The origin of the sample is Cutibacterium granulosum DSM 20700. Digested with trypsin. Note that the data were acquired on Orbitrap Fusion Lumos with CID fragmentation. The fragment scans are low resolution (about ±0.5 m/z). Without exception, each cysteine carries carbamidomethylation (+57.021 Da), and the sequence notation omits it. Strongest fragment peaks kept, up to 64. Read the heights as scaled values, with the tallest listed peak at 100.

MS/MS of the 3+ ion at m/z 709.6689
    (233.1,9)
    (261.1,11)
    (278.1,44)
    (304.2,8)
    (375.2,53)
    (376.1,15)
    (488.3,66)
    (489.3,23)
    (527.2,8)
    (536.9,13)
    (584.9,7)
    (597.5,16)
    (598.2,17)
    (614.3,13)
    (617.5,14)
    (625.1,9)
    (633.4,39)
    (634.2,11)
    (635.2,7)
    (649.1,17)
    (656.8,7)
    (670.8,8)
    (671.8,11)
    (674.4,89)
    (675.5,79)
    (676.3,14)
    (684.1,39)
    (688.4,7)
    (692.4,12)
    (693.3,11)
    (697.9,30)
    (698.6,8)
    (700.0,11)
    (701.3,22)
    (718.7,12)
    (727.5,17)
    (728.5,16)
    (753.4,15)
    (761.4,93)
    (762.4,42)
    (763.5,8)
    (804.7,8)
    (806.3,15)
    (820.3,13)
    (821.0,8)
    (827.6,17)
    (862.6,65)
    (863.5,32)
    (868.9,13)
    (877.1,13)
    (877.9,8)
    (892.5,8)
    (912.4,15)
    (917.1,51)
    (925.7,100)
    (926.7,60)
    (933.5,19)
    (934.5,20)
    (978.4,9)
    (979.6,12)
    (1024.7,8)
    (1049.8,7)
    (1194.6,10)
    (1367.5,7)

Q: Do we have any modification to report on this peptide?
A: No, none.

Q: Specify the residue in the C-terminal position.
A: R, arginine.

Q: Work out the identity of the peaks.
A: 261.1 [b2-17] | 278.1 [b2] | 304.2 [y2] | 375.2 [y3 or b3] | 488.3 [y4] | 489.3 [y4 M+1] | 584.9 [y17^3] | 598.2 [b12^2] | 617.5 [y18^3] | 633.4 [b13^2] | 674.4 [y5] | 684.1 [b14^2] | 727.5 [b15^2] | 761.4 [y6] | 762.4 [y6 M+1] | 820.3 [b8 or b16^2] | 862.6 [y7] | 863.5 [y7 M+1] | 877.1 [y17^2 or b17^2] | 912.4 [b18^2] | 925.7 [y18^2] | 933.5 [y8] | 978.4 [b10] | 1194.6 [b12]

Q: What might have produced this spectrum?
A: YNPPHGGPASTDATSWIAER
Confidence in the match: 99%
Alternative assignments: none

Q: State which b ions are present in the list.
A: b2, b10, b12, b13, b14, b15 and b18.

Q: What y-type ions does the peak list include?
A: y2, y4, y5, y6, y7, y8, y17 and y18.

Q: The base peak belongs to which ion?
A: Peak m/z 925.7 -> y18^2: the last 18 residues (PPHGGPASTDATSWIAER), charge 2+.

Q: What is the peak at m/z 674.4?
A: The m/z 674.4 peak is y5, meaning the last 5 residues (WIAER), charge 1+.